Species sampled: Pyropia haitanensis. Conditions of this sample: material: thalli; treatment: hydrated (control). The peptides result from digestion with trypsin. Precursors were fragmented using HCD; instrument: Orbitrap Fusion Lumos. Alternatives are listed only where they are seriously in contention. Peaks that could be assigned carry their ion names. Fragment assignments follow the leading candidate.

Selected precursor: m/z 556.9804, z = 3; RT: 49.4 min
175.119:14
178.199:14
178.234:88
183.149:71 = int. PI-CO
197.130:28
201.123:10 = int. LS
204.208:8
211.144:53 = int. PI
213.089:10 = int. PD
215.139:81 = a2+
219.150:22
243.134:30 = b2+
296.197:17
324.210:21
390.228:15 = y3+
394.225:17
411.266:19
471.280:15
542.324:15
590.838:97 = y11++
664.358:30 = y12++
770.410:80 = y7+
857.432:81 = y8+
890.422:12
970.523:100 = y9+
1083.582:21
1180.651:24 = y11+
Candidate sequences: {"EIVFPILSPDPAKDK": "confident"}
Mods: none
Formula: C78H125N17O23
Monoisotopic mass: 1667.9134 Da
Cleavages seen: 7 of 14
Neutral mass: 1667.919 Da